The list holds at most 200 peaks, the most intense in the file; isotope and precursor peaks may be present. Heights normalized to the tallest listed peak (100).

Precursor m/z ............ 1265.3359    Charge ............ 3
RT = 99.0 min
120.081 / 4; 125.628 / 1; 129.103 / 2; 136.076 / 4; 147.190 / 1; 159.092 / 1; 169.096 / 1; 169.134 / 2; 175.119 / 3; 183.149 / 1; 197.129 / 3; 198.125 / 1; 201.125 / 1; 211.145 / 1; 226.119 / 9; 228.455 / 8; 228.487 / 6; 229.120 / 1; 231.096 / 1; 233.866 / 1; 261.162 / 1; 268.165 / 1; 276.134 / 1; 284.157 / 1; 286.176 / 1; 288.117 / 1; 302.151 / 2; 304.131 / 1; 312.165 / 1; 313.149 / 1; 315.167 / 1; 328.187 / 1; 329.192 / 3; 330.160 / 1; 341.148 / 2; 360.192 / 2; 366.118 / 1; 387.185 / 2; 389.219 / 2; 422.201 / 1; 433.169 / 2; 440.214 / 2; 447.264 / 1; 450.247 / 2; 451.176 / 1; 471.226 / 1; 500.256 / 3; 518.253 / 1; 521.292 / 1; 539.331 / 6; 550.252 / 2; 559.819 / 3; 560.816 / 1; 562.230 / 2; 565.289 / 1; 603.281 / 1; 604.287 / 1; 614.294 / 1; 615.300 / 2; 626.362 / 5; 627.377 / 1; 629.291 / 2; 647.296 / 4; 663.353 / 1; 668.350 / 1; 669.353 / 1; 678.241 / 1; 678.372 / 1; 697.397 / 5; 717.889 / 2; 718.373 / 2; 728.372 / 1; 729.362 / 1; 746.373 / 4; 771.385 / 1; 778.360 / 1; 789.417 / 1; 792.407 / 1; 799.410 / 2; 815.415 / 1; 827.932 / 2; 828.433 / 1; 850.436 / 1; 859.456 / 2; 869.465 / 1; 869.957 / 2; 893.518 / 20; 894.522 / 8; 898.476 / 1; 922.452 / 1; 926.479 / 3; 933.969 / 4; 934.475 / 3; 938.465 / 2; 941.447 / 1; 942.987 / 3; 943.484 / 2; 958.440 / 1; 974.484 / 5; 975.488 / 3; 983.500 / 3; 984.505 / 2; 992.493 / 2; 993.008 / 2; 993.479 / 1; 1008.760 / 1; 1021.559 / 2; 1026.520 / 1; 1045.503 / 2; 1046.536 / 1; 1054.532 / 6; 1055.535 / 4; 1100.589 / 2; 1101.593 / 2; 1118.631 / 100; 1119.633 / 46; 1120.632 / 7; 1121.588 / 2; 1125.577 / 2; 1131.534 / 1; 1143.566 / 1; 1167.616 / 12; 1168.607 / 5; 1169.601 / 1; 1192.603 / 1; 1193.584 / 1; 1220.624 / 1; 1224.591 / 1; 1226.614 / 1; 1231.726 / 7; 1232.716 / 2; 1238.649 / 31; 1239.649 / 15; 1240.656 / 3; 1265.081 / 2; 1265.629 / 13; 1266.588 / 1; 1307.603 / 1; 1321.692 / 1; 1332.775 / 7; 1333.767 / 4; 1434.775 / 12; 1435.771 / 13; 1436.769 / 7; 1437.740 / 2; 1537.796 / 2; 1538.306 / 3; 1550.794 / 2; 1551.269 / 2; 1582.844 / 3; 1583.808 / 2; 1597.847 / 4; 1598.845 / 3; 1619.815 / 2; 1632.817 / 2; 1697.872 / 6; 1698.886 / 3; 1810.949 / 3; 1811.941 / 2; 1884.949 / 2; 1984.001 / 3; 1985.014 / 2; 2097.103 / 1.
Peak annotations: 1118.631 y11, 1119.633 y11 M+1, 1238.649 b12, 893.518 y9, 1239.649 b12 M+1, 1435.771 y14, 1434.775 b14, 1167.616 b11, 226.119 internal-PQ, 894.522 y9 M+1, 1120.632 y11 M+2, 1332.775 y13, 1231.726 y12, 1436.769 y14 M+1, 1054.532 b10, 1697.872 y16, 539.331 y5, 697.397 y7, 626.362 y6, 1597.847 b15, 933.969 b18-H2O^2, 1333.767 y13 M+1, 136.076 Y immonium, 120.081 F immonium, 1055.535 b10 M+1, 983.500 b9, 1698.886 y16 M+1, 329.192 y3, 1240.656 b12 M+2, 197.129 internal-PV, 1598.845 b15 M+1, 1582.844 y15, 559.819 y11^2, 926.479 b8, 934.475 b18-H2O^2 M+1, 1810.949 y17, 175.119 y1, 1984.001 b19, 942.987 b18^2, 827.932 b16^2, 169.134 internal-PV-CO, 1985.014 b19 M+1, 799.410 b15^2, 389.219 b3, 943.484 b18^2 M+1, 360.192 internal-PVY, 1619.815 b31-NH3^2, 1811.941 y17 M+1, 718.373 b6, 1884.949 b18, 869.957 b17-NH3^2, 717.889 b14^2, 387.185 internal-GTEV, 984.505 b9 M+1, 183.149 internal-LP-CO, 211.145 internal-LP, 1220.624 b12-H2O, 2097.103 b20, 668.350 b13^2, 828.433 b16^2 M+1, 789.417 b7, 898.476 a8, 198.125 internal-PQ-CO, 261.162 b2, 201.125 internal-LS, 268.165 internal-APV, 447.264 y9^2, 276.134 internal-FQ, 231.096 internal-TE, 328.187 internal-VLD, 169.096 internal-AP, 288.117 internal-SEA, 312.165 y3-NH3, 229.120 internal-EV
Likeliest peptide: IFQLSEAHGALAPVYGTEVLDFCTLPQPVASPIGPR, 90%
Precursor error: +8.2 ppm
Bond coverage: 27 of 35
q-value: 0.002
Source protein: Helicase SRCAP (SRCAP, Q6ZRS2)
Residues: 1904-1939
Taxon: Homo sapiens
Residues whose order the peaks leave open: I1-F2, L4-E6, T17-E18, P26-Q27, P28-V29, P32-I33, G34-P35

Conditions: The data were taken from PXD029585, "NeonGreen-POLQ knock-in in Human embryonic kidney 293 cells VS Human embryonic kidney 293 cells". This sample is of Homo sapiens origin. Recorded for this sample: strain: HEK-293T; material: nuclear extract; extract: mNeonGreen-Trap immunoprecipitation. The digestion used trypsin. For these measurements the instrument was Orbitrap Exploris 480 and fragmentation was done by HCD.